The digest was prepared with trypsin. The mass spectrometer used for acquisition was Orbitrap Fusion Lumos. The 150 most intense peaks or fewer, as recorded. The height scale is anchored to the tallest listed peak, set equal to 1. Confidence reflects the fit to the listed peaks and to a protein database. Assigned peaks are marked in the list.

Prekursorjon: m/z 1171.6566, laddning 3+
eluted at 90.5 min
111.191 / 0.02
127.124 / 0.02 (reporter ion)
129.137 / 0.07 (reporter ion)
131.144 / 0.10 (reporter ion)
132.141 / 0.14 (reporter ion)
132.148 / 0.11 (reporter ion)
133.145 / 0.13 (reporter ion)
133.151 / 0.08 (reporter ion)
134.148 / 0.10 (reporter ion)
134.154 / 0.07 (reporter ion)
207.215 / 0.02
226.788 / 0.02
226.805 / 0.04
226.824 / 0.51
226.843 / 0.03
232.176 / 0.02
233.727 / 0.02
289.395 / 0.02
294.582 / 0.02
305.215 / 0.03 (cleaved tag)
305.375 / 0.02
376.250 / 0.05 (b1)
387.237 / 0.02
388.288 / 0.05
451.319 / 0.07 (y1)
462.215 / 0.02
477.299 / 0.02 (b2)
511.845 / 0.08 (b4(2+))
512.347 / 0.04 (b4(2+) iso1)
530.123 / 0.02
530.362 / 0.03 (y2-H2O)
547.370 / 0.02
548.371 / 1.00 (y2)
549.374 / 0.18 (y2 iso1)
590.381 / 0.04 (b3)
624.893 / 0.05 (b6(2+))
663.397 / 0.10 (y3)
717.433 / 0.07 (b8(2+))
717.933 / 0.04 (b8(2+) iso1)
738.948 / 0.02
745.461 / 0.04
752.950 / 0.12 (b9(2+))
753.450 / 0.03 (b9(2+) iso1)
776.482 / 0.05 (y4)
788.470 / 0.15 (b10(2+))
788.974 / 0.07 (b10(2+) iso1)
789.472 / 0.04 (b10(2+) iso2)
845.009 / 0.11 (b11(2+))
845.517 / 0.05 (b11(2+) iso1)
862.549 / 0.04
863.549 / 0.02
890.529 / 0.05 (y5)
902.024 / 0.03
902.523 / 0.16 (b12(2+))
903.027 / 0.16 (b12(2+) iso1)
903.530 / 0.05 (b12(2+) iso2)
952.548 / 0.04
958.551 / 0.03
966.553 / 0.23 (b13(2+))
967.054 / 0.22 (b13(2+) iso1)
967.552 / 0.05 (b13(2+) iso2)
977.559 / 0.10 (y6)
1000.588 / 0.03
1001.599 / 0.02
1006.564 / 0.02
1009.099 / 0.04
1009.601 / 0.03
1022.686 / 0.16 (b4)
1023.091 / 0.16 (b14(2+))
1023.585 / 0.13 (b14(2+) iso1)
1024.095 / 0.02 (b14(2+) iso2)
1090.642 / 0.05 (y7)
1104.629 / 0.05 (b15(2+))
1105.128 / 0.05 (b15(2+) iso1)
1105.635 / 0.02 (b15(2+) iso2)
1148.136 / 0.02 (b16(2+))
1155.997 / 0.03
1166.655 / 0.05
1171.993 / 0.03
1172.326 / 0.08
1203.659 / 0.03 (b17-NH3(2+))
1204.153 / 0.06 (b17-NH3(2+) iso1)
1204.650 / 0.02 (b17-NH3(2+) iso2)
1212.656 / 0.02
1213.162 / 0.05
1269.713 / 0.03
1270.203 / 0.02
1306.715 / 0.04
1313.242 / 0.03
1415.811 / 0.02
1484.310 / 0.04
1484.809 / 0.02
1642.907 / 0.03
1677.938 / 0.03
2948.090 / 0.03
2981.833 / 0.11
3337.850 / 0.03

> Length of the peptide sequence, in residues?
Peptide length = 24 residues.

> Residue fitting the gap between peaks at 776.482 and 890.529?
Measured gap 114.047 versus residue mass 114.043: a match to asparagine (N).

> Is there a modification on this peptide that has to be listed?
Yes. The peptide carries the following: a TMTpro tag on the N-terminus, a TMTpro tag on K4 and a TMTpro tag on K24.

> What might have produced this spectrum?
[+304.2071]-ATLK[+304.2071]PEGQAALDQLYSQLSNLDPK[+304.2071] (0.90)

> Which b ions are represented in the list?
b1, b2, b3, b4, b6, b8, b9, b10, b11, b12, b13, b14, b15 and b16.

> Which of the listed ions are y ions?
y1, y2, y3, y4, y5, y6 and y7.